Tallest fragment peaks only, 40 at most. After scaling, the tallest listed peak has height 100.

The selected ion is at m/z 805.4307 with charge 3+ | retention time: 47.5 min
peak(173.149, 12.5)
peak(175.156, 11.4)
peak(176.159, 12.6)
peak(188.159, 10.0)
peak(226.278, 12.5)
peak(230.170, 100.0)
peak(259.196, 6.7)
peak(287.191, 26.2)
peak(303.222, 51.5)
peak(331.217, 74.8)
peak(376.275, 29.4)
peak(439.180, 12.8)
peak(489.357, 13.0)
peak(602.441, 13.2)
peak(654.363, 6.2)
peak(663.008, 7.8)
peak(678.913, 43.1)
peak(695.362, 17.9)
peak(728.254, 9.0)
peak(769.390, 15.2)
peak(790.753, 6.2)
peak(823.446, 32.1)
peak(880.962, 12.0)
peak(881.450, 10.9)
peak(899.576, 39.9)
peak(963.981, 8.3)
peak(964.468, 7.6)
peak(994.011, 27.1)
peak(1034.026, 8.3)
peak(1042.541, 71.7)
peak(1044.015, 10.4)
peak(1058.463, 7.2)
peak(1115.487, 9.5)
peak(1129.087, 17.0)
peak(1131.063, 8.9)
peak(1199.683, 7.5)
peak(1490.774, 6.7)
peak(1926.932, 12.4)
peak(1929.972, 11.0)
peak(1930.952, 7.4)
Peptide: [TMT6plex]-TPPEDC[Carbamidomethyl]EGPFRPAEILK[TMT6plex], 99%
Mods: a TMT 6/10/11-plex tag on the N-terminus, carbamidomethylation on C6 and a TMT 6/10/11-plex tag on K17; Formula: C102[13C]8H174N24[15N]2O32S; Precursor error: -0.6 ppm; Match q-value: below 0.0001; Protein: Nuclear pore complex protein Nup153 (NUP153, P49790); Residues: 588-604; Taxon: Homo sapiens; Precursor neutral mass: 2413.270 Da
Annotation: 376.275 [y1] | 489.357 [y2] | 602.441 [y3] | 899.576 [y6] | 678.913 [y10++] | 823.446 [y12++] | 880.962 [y13++] | 994.011 [y15++] | 663.008 [y15+++] | 1042.541 [y16++] | 695.362 [y16+++] | 331.217 [b1] | 654.363 [b4] | 769.390 [b5] | 1058.463 [b7] | 1115.487 [b8] | 1034.026 [y16-NH3++] | 303.222 [a1] | 439.180 [PPED internal] | 728.254 [PPEDC[Carbamidomethyl]E internal] | 230.170 [intact tag]

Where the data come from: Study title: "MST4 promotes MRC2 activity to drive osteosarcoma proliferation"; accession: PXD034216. Organism of origin: Homo sapiens. The sample: strain: SaOS-2; material: osteosarcoma cells; tmt mix: MST4 overexpression and empty vector control, three replicates each. Enzyme used for proteolysis: trypsin. Acquisition details: instrument Orbitrap Fusion, fragmentation HCD.